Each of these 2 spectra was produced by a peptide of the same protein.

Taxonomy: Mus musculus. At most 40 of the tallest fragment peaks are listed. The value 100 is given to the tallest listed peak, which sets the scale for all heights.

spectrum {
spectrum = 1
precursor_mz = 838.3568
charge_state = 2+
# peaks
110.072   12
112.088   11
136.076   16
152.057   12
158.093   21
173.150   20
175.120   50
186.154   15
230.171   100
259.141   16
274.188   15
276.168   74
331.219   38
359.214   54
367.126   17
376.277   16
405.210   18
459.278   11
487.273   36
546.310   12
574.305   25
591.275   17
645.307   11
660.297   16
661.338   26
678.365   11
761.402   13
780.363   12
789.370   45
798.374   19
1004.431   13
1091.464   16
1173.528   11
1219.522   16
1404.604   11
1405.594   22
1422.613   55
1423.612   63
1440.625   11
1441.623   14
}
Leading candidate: [+229.1629]-EQSSQES[+79.9663]GEETR (99%)
What each peak is: {"imm. R-NH3": 112.09, "y1-NH3": 158.09, "y1": 175.12, "tag ion": 230.17, "y2-NH3": 259.14, "y2": 276.17, "a1": 331.22, "b1": 359.21, "y3": 405.21, "a2": 459.28, "b2": 487.27, "a3": 546.31, "b3": 574.31, "y5": 591.28, "y6-H3PO4": 660.30, "b4": 661.34, "y9-H3PO4": 1004.43, "y10-H3PO4": 1091.46, "b9-H3PO4": 1173.53, "y11-H3PO4": 1219.52}

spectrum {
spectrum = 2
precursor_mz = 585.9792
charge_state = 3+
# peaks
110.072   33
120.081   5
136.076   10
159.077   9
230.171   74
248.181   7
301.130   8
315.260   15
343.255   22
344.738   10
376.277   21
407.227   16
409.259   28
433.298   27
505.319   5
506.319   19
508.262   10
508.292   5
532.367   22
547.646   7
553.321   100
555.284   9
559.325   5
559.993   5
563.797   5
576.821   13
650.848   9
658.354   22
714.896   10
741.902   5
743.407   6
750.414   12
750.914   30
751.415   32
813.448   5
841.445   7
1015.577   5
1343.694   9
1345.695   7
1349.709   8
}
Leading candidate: [+229.1629]-IYHS[+79.9663]EERVGK[+229.1629] (99%)
What each peak is: {"imm. H": 110.07, "imm. Y": 136.08, "tag ion": 230.17, "internal YH": 301.13, "a1": 315.26, "b1": 343.26, "y4++": 344.74, "y1": 376.28, "y5++": 409.26, "y2": 433.30, "b2": 506.32, "y7-H3PO4++": 508.29, "y3": 532.37, "precursor-H3PO4+++": 553.32, "b7-H3PO4++": 563.80, "y8-H3PO4++": 576.82, "y9-H3PO4++": 658.35, "b5-H3PO4": 841.45, "y7-H3PO4": 1015.58}

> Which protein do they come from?
Secretogranin-1 (Chgb, P16014).

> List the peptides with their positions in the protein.
IYHSEERVGK (152-161), EQSSQESGEETR (231-242).

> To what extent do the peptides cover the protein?
The peptides cover 22 of the 677 residues, i.e. 3%.